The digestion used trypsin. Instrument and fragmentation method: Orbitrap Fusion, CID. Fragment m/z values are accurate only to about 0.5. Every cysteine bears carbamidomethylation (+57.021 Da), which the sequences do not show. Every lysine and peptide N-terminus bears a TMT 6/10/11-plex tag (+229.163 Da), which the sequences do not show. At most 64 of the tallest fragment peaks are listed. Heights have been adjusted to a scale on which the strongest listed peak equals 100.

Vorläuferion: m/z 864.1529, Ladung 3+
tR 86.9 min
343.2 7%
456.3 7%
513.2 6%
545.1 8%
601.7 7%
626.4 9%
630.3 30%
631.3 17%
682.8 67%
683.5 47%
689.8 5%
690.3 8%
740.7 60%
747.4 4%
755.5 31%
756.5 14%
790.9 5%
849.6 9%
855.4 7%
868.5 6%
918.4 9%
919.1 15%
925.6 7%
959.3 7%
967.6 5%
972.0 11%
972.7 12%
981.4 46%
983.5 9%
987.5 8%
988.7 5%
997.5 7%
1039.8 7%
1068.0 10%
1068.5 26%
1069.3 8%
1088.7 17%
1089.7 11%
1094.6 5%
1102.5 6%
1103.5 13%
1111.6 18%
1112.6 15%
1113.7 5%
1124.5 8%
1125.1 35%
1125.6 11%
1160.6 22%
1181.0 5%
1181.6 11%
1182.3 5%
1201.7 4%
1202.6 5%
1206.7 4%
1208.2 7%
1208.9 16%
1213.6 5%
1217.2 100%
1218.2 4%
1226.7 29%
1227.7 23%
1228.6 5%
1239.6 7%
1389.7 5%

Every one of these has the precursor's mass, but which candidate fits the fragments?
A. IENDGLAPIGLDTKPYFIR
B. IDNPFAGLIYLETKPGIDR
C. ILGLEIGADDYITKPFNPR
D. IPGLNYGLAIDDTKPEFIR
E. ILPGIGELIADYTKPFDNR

Selected: C, ILGLEIGADDYITKPFNPR. Ion types: b and y; matched: 5 for A, 4 for B, 27 for C, 3 for D and 8 for E.

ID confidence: fairly confident, 90%
Peak identities:
m/z 343.2: b1
m/z 456.3: b2
m/z 513.2: b3
m/z 545.1: y7^2+
m/z 626.4: b4
m/z 630.3: y5
m/z 682.8: y9^2+
m/z 740.7: y10^2+
m/z 755.5: b5
m/z 756.5: b5 isotope
m/z 868.5: b6
m/z 918.4: y14^2+
m/z 925.6: b7
m/z 972.0: b14-H2O^2+
m/z 981.4: b14^2+
m/z 983.5: y15^2+
m/z 987.5: y6
m/z 988.7: y6 isotope
m/z 1039.8: y16^2+
m/z 1068.5: y17^2+
m/z 1088.7: y7
m/z 1089.7: y7 isotope
m/z 1103.5: b16^2+
m/z 1111.6: b9
m/z 1112.6: b9 isotope
m/z 1125.1: y18^2+
m/z 1160.6: b17^2+
m/z 1201.7: y8
m/z 1208.9: b18^2+
m/z 1226.7: b10
m/z 1227.7: b10 isotope
m/z 1389.7: b11